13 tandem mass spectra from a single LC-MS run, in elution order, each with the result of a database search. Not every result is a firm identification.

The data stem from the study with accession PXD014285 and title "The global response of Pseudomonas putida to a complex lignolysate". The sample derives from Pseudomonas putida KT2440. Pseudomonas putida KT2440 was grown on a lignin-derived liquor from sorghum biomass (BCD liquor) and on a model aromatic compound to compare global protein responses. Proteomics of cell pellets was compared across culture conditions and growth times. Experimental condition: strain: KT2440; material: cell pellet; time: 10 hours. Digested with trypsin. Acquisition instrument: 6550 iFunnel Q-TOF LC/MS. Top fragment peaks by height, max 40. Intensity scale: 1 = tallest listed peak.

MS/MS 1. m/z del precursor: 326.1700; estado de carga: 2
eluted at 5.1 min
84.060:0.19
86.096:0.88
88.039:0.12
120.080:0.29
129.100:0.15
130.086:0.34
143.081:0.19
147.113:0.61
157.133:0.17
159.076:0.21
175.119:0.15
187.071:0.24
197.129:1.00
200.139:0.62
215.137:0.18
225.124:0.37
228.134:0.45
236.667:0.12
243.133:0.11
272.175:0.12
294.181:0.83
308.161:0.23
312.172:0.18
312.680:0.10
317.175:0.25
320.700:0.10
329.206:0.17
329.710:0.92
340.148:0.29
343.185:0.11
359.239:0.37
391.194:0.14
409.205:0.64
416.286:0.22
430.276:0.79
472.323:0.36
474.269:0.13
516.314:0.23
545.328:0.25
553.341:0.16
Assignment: unknown

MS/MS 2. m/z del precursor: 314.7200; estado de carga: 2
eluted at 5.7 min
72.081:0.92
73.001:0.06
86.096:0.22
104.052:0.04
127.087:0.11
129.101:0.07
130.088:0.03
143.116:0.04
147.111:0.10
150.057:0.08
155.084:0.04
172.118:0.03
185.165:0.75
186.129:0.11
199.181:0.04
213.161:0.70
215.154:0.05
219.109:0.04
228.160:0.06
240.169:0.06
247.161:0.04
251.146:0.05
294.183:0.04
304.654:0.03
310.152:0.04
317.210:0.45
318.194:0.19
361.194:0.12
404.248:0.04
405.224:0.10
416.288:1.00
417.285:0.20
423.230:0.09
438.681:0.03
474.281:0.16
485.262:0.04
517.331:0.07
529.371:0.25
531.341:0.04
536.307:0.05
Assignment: unassigned

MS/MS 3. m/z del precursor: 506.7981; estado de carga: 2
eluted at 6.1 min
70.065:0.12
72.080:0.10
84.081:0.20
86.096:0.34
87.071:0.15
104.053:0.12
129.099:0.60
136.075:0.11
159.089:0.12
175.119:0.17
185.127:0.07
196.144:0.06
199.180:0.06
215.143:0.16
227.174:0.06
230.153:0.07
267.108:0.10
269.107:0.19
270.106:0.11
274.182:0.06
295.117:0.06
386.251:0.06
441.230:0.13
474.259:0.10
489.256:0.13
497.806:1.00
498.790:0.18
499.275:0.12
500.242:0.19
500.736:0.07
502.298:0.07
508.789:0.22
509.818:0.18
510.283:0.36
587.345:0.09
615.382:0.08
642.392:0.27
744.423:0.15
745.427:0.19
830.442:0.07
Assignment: no confident match

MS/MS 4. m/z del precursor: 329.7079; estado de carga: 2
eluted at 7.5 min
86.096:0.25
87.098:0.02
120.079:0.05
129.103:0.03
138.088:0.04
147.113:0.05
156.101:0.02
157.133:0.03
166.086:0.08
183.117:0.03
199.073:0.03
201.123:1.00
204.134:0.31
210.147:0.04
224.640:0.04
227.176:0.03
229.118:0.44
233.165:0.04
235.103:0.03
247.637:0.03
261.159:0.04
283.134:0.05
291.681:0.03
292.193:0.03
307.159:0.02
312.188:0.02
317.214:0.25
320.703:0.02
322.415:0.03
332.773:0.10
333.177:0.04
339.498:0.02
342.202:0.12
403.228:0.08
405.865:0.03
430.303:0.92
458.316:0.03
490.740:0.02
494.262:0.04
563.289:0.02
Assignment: no confident match

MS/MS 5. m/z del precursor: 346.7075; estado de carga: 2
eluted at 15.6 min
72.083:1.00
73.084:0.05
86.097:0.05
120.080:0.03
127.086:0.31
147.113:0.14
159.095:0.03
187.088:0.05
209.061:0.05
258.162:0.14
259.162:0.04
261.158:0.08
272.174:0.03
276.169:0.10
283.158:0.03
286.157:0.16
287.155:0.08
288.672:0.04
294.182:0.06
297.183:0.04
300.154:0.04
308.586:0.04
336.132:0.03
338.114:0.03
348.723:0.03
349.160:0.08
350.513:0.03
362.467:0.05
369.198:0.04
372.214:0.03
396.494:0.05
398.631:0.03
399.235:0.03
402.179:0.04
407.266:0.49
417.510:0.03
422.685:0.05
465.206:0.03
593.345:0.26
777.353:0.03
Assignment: no confident match

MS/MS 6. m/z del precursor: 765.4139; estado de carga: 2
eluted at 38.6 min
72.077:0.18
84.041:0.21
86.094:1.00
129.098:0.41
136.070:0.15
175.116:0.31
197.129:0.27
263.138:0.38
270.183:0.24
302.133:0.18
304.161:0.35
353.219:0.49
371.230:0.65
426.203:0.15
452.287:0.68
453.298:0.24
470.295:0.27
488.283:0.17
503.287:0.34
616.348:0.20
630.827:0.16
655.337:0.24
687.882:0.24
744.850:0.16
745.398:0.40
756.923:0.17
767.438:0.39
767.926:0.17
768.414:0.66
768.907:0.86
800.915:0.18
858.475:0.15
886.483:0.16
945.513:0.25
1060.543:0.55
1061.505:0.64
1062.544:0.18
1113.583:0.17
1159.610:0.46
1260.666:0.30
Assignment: unknown

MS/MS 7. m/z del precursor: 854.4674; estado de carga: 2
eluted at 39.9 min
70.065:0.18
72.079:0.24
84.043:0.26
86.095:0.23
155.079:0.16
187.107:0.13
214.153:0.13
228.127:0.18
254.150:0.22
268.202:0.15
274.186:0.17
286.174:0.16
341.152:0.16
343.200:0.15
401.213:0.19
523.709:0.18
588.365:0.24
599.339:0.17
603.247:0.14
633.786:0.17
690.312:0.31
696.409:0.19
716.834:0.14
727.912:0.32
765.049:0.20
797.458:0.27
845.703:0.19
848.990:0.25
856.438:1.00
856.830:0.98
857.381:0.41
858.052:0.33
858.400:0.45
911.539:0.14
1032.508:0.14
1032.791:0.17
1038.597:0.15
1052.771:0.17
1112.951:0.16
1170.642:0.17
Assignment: GPVVSVMAGITHATLVR - 90%
Calculated monoisotopic mass: 1706.9502 Da; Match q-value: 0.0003; Order not fixed by the main ion series: G1-P2, V4-M7, A8-I10, H12-L15, V16-R17
Ions assigned:
274.186,y2
696.409,y6
797.458,y7
1038.597,y10
727.912,y14^2
155.079,b2
254.150,b3
286.174,int. VVS
70.065,immonium P
72.079,immonium V
86.095,immonium L/I

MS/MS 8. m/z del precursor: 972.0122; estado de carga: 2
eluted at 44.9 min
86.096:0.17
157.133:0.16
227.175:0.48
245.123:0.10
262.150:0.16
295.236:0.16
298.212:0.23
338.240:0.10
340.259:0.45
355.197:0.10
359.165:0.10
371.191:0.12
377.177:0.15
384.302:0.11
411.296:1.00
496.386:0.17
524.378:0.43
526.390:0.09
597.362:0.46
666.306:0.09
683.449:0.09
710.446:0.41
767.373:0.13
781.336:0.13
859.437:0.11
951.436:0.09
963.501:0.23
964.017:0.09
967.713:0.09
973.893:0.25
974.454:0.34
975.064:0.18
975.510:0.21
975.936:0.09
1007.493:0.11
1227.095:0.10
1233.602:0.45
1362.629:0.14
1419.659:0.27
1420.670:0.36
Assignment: no peptide assigned

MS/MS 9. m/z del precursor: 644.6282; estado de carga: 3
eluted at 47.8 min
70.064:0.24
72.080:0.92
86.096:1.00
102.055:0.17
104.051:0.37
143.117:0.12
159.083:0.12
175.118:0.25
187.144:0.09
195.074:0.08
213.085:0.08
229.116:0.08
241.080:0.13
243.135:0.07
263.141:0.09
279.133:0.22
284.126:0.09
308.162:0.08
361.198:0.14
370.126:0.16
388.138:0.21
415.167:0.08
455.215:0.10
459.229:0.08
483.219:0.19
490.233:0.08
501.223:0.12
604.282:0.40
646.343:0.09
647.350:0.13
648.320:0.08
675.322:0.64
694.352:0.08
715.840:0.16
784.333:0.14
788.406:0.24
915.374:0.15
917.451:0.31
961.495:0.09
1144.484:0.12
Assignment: unassigned
Part of the spectrum fits: EEEIPADMVELANEWR, 3+, precursor 644.30. Ions: y1 175.118, y2 361.198, b4 501.223, y4 604.282, y5 675.322, b7 784.333, y6 788.406, b8 915.374, y7 917.451

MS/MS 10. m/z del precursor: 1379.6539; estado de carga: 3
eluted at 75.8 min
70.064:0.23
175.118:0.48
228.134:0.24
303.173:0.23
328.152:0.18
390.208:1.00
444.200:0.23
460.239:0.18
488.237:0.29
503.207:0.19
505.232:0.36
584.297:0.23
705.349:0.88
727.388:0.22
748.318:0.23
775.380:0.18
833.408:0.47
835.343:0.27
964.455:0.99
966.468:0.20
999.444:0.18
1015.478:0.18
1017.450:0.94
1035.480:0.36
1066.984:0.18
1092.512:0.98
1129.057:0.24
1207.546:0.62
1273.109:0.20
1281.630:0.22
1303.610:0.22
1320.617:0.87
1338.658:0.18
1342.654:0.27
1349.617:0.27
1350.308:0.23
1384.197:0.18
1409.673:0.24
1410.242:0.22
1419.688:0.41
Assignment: TSAVEMESTVSNLNITDAQSAQQAIQVLDGAMQSLDSQR - 90%
Calculated monoisotopic mass: 4135.9638 Da; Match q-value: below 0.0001; Order not fixed by the main ion series: T1-E5, M6-E7, T9-V10, S11-L13, N14-Q26, G30-A31, S34-L35
Ions assigned:
175.118,y1
303.173,y2
390.208,y3
505.232,y4
705.349,y6
833.408,y7
964.455,y8
1092.512,y10
1207.546,y11
1320.617,y12
1419.688,y13
488.237,b5
748.318,b7
835.343,b8
1035.480,b10
1349.617,b13
1303.610,y12-NH3
1129.057,y21-NH3^2
1017.450,b10-H2O
460.239,a5
228.134,int. NL

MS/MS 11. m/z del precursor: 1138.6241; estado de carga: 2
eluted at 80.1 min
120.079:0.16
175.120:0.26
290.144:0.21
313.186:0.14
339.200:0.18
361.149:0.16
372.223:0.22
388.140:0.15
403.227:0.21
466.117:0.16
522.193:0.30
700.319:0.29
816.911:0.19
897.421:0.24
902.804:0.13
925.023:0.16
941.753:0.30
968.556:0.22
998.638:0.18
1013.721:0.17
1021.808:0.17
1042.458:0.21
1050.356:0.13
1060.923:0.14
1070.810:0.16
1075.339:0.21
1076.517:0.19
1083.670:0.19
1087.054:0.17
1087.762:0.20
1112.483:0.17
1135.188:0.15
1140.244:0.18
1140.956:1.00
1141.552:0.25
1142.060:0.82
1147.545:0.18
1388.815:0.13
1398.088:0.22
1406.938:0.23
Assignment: unassigned

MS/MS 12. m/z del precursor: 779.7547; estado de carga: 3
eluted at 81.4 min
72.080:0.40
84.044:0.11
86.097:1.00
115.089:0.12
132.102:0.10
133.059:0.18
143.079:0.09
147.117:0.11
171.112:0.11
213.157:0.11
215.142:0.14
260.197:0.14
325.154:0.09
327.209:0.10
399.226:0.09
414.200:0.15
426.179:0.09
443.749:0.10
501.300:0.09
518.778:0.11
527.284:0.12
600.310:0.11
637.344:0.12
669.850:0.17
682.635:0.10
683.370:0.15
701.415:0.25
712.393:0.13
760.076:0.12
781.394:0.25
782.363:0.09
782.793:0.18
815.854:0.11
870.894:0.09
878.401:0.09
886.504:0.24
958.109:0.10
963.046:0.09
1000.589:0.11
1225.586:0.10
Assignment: AAAEALGVQVAEDLLGQGAEAILK - 90%
Calculated monoisotopic mass: 2336.2587 Da; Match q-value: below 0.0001; Order not fixed by the main ion series: A3-A5, G7-V8, Q9-D13, G16-Q17, G18-I22, L23-K24
Ions assigned:
260.197,y2
701.415,y7
886.504,y9
443.749,y9^2
143.079,b2
414.200,b5
527.284,b6
683.370,b8
1225.586,b13
325.154,b4-H2O
115.089,a2
171.112,int. LG
72.080,immonium V
84.044,immonium E-H2O
86.097,immonium L/I

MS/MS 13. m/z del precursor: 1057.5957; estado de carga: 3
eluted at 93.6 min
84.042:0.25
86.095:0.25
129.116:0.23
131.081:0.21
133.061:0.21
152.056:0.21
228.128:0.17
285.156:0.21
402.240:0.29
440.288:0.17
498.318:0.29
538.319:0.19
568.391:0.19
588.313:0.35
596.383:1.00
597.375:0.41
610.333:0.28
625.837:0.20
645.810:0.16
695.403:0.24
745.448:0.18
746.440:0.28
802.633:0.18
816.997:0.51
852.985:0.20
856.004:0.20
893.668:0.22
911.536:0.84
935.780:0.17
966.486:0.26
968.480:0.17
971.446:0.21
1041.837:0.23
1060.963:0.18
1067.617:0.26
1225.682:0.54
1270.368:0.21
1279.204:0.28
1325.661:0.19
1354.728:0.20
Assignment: unidentified
Part of the spectrum fits: IVAGVGVPQISAIANVAAALEGTGVPLIADGGIR, 3+, precursor 1057.26. Ions: b5 440.288, y6 588.313, y9 911.536, y11 1067.617, y13 1225.682, y14 1354.728